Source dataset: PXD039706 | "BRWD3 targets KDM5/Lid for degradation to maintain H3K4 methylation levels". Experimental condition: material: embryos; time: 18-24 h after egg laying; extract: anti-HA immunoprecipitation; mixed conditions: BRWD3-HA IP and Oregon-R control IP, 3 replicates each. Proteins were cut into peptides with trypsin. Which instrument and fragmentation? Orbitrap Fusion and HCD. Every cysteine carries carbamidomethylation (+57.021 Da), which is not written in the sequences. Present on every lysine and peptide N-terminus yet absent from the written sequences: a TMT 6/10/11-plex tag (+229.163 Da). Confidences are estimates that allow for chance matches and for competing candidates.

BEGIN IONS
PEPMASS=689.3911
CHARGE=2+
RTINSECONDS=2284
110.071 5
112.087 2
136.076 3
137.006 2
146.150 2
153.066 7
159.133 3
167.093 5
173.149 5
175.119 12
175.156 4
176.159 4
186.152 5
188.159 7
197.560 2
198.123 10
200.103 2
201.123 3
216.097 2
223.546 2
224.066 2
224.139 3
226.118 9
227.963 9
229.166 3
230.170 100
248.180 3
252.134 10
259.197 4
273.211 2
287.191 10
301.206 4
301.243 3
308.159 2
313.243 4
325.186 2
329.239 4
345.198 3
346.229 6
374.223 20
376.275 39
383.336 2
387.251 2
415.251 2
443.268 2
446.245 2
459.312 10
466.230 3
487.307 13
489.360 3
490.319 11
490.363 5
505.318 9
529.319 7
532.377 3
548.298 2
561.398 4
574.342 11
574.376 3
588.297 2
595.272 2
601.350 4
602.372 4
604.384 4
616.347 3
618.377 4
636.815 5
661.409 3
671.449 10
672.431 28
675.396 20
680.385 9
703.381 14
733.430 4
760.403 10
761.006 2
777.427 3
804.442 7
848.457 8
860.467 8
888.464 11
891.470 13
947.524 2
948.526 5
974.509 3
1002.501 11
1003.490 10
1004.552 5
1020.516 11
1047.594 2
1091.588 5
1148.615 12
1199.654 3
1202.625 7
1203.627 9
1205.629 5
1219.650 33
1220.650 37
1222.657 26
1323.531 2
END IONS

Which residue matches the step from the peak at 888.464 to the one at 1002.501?
Observed difference: 114.037. Matching residue: asparagine (N). Residue mass: 114.043.

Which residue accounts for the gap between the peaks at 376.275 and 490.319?
Spacing 114.044 -> asparagine (N), residue mass 114.043.

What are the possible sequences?
1) GSLSEGQNK	99%

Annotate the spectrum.
whole tag: 230.170
a(1)+: 259.197
b(1)+: 287.191
a(2)+: 346.229
b(2)+: 374.223
y(1)+: 376.275
y(6)++: 446.245
a(3)+: 459.312
b(3)+: 487.307
y(2)+: 490.319
b(4)+: 574.342
y(3)-NH3+: 601.350
y(3)+: 618.377
y(4)+: 675.396
p-H2O++: 680.385
b(5)+: 703.381
b(6)+: 760.403
y(5)+: 804.442
a(7)+: 860.467
b(7)+: 888.464
y(6)+: 891.470
a(8)+: 974.509
b(8)+: 1002.501
y(7)+: 1004.552
y(8)+: 1091.588